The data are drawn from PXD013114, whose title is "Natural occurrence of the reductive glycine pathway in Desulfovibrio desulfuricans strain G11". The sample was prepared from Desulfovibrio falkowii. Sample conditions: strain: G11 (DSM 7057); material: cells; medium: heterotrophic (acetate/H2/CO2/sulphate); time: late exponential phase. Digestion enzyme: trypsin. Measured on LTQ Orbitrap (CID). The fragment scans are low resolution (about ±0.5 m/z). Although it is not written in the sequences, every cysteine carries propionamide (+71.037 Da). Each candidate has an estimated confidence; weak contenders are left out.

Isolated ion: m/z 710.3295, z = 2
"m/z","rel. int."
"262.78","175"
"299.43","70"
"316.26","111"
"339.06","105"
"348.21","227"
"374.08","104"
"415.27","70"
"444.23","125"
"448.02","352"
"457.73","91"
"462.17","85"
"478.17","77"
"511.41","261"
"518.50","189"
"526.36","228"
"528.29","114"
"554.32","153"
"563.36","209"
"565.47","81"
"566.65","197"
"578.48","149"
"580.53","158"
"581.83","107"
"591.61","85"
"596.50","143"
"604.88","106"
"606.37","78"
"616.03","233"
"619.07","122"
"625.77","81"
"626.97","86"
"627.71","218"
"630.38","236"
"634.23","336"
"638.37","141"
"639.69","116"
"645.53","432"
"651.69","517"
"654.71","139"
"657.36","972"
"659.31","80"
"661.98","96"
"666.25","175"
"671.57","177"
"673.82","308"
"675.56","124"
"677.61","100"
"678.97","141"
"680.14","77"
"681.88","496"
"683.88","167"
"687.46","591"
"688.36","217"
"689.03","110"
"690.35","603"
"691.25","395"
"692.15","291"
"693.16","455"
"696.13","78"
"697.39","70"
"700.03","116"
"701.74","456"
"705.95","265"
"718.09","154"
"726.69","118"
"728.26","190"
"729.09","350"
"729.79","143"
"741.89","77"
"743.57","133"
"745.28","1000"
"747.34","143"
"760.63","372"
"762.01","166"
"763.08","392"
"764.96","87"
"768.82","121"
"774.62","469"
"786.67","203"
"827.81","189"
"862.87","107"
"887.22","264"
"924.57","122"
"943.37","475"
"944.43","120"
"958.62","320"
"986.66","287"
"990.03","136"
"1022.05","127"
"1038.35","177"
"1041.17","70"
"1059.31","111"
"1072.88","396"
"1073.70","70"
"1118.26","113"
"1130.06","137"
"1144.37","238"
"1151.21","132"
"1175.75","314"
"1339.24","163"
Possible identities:
* FQADATEPAQEGR 99%
Modifications: none
Explained intensity: 18%
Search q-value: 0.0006
From protein: Protoporphyrinogen oxidase (Defa_06130, A0ABQ0E5Y4)
Species: Desulfovibrio falkowii
Ions assigned:
657.36 → y6
887.22 → y8
958.62 → y9
1144.37 → y11
462.17 → b4
634.23 → b6
763.08 → b7
1059.31 → b10
745.28 → b7-H2O
606.37 → a6
444.23 → b4-H2O or y8^2+